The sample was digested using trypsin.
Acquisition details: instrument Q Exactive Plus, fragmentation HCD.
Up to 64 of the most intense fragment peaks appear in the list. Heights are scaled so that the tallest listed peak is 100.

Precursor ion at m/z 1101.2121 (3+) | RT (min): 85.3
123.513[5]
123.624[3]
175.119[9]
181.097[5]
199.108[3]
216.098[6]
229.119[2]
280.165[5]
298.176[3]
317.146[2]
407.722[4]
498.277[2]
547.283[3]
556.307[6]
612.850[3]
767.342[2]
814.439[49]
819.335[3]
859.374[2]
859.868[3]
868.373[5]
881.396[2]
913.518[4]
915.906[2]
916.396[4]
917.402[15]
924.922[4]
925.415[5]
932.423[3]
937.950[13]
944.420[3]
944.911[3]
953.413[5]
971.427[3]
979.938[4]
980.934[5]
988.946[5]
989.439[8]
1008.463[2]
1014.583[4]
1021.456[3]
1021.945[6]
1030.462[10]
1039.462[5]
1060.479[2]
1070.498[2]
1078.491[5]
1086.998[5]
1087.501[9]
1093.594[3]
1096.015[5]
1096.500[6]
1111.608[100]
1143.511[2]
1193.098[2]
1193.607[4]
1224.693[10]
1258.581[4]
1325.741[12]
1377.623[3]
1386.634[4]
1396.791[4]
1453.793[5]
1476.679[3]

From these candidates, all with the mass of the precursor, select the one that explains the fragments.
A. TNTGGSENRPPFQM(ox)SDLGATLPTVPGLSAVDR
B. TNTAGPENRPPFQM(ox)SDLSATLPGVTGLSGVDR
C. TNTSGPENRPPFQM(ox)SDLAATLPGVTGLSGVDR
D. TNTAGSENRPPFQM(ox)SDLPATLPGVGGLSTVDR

Pick A, TNTGGSENRPPFQM(ox)SDLGATLPTVPGLSAVDR.

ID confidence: 99%
Fragment matches: 175.119 y1; 181.097 internal PT-18; 199.108 internal PT; 216.098 b2; 229.119 internal DL; 280.165 internal PTV-18; 298.176 internal PTV; 317.146 b3; 407.722 y8^2; 547.283 y5; 556.307 y11^2; 612.850 y12^2; 767.342 b14^2; 814.439 y8; 859.374 b16-18^2; 859.868 b16-17^2; 868.373 b16^2; 913.518 y9; 915.906 b17-18^2; 916.396 b17-17^2; 917.402 b9; 924.922 b17^2; 944.420 b18-18^2; 944.911 b18-17^2; 953.413 b18^2; 979.938 b19-18^2; 988.946 b19^2; 989.439 b19^2+i; 1030.462 b20-18^2; 1039.462 b20^2; 1086.998 b21-18^2; 1087.501 b21-17^2; 1093.594 y11-18; 1096.015 b21^2; 1111.608 y11; 1193.098 y23^2; 1193.607 y23^2+i; 1224.693 y12; 1258.581 b12; 1325.741 y13; 1386.634 b13; 1396.791 y14; 1453.793 y15